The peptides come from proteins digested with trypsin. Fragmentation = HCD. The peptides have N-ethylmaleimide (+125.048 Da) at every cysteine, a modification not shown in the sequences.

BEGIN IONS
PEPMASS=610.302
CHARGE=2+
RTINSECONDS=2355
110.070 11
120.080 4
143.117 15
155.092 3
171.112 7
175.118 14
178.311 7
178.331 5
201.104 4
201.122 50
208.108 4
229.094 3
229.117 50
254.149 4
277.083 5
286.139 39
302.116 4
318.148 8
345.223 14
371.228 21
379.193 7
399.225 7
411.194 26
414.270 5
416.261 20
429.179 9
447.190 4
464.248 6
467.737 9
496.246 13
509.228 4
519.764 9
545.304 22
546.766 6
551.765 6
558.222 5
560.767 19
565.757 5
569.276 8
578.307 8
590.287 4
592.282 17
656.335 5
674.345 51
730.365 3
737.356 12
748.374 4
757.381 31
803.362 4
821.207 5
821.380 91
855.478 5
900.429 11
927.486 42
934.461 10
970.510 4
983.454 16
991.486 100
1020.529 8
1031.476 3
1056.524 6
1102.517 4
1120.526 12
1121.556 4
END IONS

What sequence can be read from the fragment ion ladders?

The precursor at m/z 610.302, charge 2+, has a neutral mass of 1218.589 Da.

Beginning at water plus a proton (19.018), read the y ions from the C-terminus:
y1 175.118: +156.100 = R
y3 345.223: +170.105 = a gap that fits A + V, or G + L/I (order open)
y4 416.261: +71.038 = A
y5 545.304: +129.043 = E
y6 674.345: +129.041 = E
y7 821.380: +147.035 = M(+15.99)
y8 934.461: +113.081 = L/I
y9 991.486: +57.025 = G
y10 1120.526: +129.040 = E
Taking the last y ion from MH+ leaves 99.07 = V

The b series is read from the N-terminus and starts from a proton (1.007):
b2 229.117: +228.110 = a gap that fits D + L/I, or E + V, or M + P (order open)
b3 286.139: +57.022 = G
b4 399.225: +113.086 = L/I

These steps get as far as VEGLM(ox)EEA<gap 170.105>R, leaving the gaps open. Any L could be I.

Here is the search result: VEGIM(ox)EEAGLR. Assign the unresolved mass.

Gap 170.105 -> GL (170.106)
Its calculated mass is 1218.591 Da, and the precursor gives 1218.589.

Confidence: very strong
Assigned peaks: 143.117 int(GI-28), 171.112 int(GI), 175.118 y1, 201.122 a2, 229.117 b2, 277.083 int(M(ox)E), 286.139 b3, 318.148 int(GIM(ox)), 345.223 y3, 371.228 a4, 379.193 y7-64^2+, 399.225 b4, 411.194 y7^2+, 416.261 y4, 447.190 int(EGIM(ox)), 464.248 y9-64^2+, 467.737 y8^2+, 496.246 y9^2+, 545.304 y5, 551.765 y10-18^2+, 560.767 y10^2+, 656.335 y6-18, 674.345 y6, 757.381 y7-64, 821.380 y7, 927.486 y9-64, 934.461 y8, 991.486 y9, 1056.524 y10-64, 1102.517 y10-18, 1120.526 y10